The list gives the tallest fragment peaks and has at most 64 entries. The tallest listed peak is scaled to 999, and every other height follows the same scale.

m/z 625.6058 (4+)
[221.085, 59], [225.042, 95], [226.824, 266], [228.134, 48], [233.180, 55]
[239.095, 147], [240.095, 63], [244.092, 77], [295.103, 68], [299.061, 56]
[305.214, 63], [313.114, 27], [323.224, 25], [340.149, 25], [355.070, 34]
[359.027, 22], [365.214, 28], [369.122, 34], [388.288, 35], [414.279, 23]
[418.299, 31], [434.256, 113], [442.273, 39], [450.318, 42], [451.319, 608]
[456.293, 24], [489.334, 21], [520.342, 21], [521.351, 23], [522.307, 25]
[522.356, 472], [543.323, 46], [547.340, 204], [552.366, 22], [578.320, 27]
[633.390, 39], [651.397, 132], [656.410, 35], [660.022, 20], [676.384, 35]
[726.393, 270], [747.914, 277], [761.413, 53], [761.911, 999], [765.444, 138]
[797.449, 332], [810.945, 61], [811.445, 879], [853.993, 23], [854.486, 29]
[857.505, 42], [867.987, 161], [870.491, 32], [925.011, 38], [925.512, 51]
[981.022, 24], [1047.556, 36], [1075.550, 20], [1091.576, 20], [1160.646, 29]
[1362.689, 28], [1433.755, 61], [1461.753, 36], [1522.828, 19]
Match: (tmtpro)-ELPPEERPAAGAVINEAK(tmtpro)
Conf.: 0.99
Mods: a TMTpro tag on the N-terminus and a TMTpro tag on K18 | Molecular formula: C98[13C]14H185N25[15N]4O34 | Mass error: -2.0 ppm | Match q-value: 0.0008 | Observed mass: 2498.394 Da | Order taken from the database: P3-E5, E6-R7, P8-G11
Explained peaks: 451.319 y1, 522.356 y2, 651.397 y3, 765.444 y4, 434.256 b1, 547.340 b2, 870.491 b5, 578.320 b7²⁺, 726.393 b11²⁺, 1522.828 b12, 761.911 b12²⁺, 811.445 b13²⁺, 867.987 b14²⁺, 925.011 b15²⁺, 633.390 y3-H2O, 981.022 b16-NH3²⁺, 228.134 IN internal, 244.092 NE internal, 305.214 intact tag, 925.512 b15²⁺ iso1

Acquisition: Enzyme used for proteolysis: trypsin. Spectra were acquired on Orbitrap Fusion Lumos.